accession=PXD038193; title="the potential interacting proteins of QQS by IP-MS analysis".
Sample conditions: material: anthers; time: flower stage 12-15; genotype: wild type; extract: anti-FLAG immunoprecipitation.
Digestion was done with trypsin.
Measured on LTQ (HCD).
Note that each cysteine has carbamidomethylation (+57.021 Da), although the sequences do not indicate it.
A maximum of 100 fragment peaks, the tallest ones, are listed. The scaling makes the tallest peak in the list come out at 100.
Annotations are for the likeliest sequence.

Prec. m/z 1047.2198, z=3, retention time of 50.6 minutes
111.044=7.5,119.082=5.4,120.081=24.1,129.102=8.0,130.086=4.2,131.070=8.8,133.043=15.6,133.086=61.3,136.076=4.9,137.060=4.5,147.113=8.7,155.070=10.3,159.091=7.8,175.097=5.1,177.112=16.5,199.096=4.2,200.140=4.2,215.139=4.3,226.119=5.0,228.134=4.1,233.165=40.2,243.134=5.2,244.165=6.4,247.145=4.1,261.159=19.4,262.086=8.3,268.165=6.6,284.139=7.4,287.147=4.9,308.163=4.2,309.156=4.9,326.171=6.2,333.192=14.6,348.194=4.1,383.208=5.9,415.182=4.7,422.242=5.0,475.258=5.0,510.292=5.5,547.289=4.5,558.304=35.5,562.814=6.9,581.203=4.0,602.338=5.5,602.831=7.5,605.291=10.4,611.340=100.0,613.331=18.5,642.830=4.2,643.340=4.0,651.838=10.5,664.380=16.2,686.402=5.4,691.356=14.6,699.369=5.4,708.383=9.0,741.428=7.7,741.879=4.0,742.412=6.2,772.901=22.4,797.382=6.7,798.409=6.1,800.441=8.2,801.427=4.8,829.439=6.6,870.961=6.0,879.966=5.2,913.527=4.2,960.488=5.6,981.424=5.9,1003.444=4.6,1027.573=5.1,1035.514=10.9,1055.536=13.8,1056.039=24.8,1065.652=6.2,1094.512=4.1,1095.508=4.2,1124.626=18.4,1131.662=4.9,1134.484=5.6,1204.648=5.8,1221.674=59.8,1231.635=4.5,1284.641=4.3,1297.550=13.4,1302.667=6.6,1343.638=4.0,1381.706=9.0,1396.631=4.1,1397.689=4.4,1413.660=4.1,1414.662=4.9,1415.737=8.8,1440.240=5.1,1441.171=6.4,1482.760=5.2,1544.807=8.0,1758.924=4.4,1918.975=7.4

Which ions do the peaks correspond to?
120.081: immonium F | 129.102: y1-H2O | 130.086: y1-NH3 | 133.043: immonium C(cam) | 147.113: y1 | 159.091: immonium W | 200.140: int. NI-CO | 215.139: int. TL | 226.119: int. PQ | 228.134: int. NI | 233.165: a2 | 243.134: int. IE | 261.159: b2 | 262.086: int. TC | 268.165: int. PVA | 309.156: int. PPN | 333.192: y2 | 348.194: b3 | 422.242: int. PPNI | 510.292: int. PVAIE | 558.304: y4 | 562.814: y9²⁺ | 602.831: y10-NH3²⁺ | 611.340: y10²⁺ | 642.830: b12-H2O²⁺ | 651.838: b12²⁺ | 664.380: int. PPNINK | 686.402: y5 | 691.356: y11²⁺ | 699.369: b13-H2O²⁺ | 708.383: b13²⁺ | 741.879: y12²⁺ | 772.901: b14²⁺ | 800.441: y6 | 829.439: b15²⁺ | 870.961: b16-H2O²⁺ | 879.966: b16²⁺ | 913.527: y7 | 1027.573: y8 | 1035.514: b9 | 1124.626: y9 | 1204.648: y10-NH3 | 1221.674: y10 | 1231.635: b11 | 1302.667: b12 | 1381.706: y11 | 1415.737: b13 | 1440.240: y25²⁺ | 1482.760: y12 | 1544.807: b14 | 1758.924: b16 | 1918.975: b17

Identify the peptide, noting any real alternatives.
{"FLSDDSTLRPVAIELTCPPNINKPQWK": 0.90}

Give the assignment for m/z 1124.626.
At m/z 1124.626: y9, corresponding to the last 9 residues (PNINKPQWK), charge 1+.